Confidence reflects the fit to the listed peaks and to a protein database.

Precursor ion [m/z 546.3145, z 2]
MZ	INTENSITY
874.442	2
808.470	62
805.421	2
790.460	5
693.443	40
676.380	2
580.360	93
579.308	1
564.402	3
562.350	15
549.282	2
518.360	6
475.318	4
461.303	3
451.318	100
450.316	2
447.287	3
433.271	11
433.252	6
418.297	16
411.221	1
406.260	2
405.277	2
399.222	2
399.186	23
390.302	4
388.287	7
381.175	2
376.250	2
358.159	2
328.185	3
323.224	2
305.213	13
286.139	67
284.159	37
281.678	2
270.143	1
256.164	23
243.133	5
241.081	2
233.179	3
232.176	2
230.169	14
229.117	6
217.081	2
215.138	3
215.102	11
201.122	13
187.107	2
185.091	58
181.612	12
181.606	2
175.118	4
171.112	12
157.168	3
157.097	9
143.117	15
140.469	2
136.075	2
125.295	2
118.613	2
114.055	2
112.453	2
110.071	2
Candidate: (ac)-AAVDLEK(tmtpro)
Match confidence: 99%
PTMs: acetylation on the N-terminus and a TMTpro tag on K7
Intensity explained: 82%
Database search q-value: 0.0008
Species: Homo sapiens
Observed mass: 1090.614 Da
Order not shown by the fragments: none
Identified fragments:
m/z 114.055: b1
m/z 143.117: internal AV-CO
m/z 157.097: a2
m/z 171.112: internal AV
m/z 185.091: b2
m/z 187.107: internal VD-CO
m/z 201.122: internal DL-CO
m/z 215.102: internal VD
m/z 215.138: internal LE-CO
m/z 229.117: internal DL
m/z 243.133: internal LE
m/z 256.164: a3
m/z 284.159: b3
m/z 286.139: internal AVD
m/z 305.213: whole tag
m/z 328.185: internal VDL
m/z 358.159: internal DLE
m/z 381.175: b4-H2O
m/z 399.186: b4
m/z 399.222: internal AVDL
m/z 451.318: y1
m/z 562.350: y2-H2O
m/z 580.360: y2
m/z 693.443: y3
m/z 790.460: y4-H2O
m/z 808.470: y4

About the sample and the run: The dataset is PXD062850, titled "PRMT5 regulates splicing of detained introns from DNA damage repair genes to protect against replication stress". Species sampled: Homo sapiens. The sample: material: Merkel cell carcinoma cells. Peptides were generated by digestion with trypsin. The instrument in this experiment was Orbitrap Eclipse; ions were fragmented by HCD.